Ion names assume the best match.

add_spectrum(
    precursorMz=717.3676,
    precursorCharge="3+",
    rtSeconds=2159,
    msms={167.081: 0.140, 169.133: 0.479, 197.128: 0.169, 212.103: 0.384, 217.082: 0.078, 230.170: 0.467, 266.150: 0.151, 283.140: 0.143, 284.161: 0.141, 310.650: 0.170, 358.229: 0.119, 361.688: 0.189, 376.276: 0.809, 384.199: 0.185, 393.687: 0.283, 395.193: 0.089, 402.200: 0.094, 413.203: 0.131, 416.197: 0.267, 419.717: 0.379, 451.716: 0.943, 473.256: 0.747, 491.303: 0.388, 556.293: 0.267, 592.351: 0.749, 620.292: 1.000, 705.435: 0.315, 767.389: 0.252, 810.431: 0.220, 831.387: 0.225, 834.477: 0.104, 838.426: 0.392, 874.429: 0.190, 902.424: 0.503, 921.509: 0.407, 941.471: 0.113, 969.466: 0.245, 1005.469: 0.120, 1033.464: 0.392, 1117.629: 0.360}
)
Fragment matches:
PV-CO internal 169.133
PV internal 197.128
PN internal 212.103
SE internal 217.082
tag ion 230.170
PVS-H2O internal 266.150
PNA internal 283.140
PVS internal 284.161
b(1) 358.229
y(1) 376.276
PVSE internal 413.203
b(2) 473.256
y(2) 491.303
b(3)-CH4SO 556.293
y(3) 592.351
b(3) 620.292
y(4) 705.435
b(5)-CH4SO 767.389
b(5) 831.387
y(5) 834.477
b(6)-CH4SO 838.426
a(6) 874.429
b(6) 902.424
y(6) 921.509
b(7)-CH4SO 969.466
a(7) 1005.469
b(7) 1033.464
y(8) 1117.629
Sequence: (+229.16)-QDM(+15.99)PNAMPVSELTDK(+229.16) [99%]
Matched intensity: 76% | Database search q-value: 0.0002 | Taxon: Rattus norvegicus | Measured neutral mass: 2149.081 Da | Residues whose order the peaks leave open: P4-N5, P8-V9

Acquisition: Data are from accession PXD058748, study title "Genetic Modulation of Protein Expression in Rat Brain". Species: Rattus norvegicus. Experimental condition: material: whole brain. Digestion: trypsin. The mass spectrometer used was Orbitrap Fusion, with HCD as the fragmentation method.